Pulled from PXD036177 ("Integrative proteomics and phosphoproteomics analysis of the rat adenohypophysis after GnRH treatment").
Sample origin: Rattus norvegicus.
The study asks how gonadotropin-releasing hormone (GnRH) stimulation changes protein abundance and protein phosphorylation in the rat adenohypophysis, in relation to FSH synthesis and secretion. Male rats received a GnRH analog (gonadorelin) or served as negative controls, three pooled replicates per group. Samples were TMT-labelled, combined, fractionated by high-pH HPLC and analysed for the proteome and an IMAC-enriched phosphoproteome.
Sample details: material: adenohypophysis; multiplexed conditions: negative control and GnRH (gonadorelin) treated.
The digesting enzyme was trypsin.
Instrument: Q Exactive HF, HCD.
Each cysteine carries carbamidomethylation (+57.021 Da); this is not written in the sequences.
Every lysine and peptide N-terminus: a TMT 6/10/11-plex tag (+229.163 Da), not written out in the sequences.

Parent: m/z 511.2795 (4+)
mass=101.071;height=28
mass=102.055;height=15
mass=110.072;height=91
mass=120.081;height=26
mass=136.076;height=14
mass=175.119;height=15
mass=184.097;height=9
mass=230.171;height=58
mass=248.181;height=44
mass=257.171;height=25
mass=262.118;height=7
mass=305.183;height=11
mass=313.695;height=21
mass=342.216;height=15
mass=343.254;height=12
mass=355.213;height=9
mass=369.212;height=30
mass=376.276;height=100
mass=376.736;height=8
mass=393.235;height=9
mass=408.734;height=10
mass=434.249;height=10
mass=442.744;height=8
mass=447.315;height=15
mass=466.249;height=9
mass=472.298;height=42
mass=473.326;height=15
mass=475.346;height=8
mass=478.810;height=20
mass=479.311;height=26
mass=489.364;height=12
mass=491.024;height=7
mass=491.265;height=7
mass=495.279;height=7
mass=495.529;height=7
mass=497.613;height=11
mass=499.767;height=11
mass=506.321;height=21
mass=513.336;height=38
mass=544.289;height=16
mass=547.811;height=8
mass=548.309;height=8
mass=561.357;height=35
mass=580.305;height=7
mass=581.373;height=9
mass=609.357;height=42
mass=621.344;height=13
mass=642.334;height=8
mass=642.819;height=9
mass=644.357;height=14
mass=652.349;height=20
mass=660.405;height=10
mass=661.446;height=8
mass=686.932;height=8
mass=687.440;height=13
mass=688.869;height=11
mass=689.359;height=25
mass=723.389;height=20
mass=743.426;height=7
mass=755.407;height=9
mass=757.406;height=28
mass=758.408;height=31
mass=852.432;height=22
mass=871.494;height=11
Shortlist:
1) LEHQFNIDGM[+15.9949]VHK, confident, 99%
PTMs: oxidation on M10 | Calculated mass: 2041.0821 Da | Explained intensity: 49% | Bond coverage: 11 of 12 | Observed mass: 2041.089 Da | Order not fixed by the main ion series: M10-V11
Fragment assignments:
immonium Q: 101.071
immonium E: 102.055
immonium H: 110.072
immonium F: 120.081
whole tag: 230.171
y(2)^2: 257.171
b(3)^2: 305.183
b(1): 343.254
b(4)^2: 369.212
y(1): 376.276
y(5)-CH4SO^2: 376.736
y(5)^2: 408.734
y(6)-CH4SO^2: 434.249
b(5)^2: 442.744
y(6)^2: 466.249
b(2): 472.298
p-CH4SO^4: 495.279
p-CH4SO^4 iso1: 495.529
b(6)^2: 499.767
y(2): 513.336
b(3): 609.357
b(9)^2: 642.334